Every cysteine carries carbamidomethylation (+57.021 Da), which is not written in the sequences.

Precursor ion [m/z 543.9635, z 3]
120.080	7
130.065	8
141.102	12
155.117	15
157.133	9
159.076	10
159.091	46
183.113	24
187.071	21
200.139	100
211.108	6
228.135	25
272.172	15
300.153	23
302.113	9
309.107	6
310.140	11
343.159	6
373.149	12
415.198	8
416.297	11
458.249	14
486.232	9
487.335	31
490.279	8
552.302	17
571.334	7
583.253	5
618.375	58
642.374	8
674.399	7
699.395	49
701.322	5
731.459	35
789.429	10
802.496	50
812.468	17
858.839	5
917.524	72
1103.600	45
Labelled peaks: 416.297 [y3] | 487.335 [y4] | 618.375 [y5] | 731.459 [y6] | 802.496 [y7] | 917.524 [y8] | 1103.600 [y9] | 552.302 [y9^2] | 228.135 [b2] | 343.159 [b3] | 211.108 [b2-NH3] | 200.139 [a2] | 159.076 [internal DA-CO] | 187.071 [internal DA] | 300.153 [internal LDA] | 302.113 [internal WD] | 373.149 [internal WDA] | 415.198 [internal LWD] | 486.232 [internal DALW] | 159.091 [immonium W]
Suggested sequence: NLDALWDALMAIRK [almost certain, 99%]
Elemental formula: C73H120N20O20S | Precursor error: -1.3 ppm | Bonds covered: 9 of 13 | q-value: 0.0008 | Protein match: Barstar (Barnase inhibitor) (HMP0721_1724, E6MI19) | Protein positions: 34-47 | Species: Pseudoramibacter alactolyticus | Precursor neutral mass: 1628.869 Da

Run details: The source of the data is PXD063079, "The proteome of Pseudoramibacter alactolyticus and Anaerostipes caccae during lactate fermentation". Species listed for the study: Anaerostipes caccae and Pseudoramibacter alactolyticus. Recorded for this sample: material: cells; time: mid-exponential phase. Digestion: trypsin. The mass spectrometer used was Q Exactive, with HCD as the fragmentation method.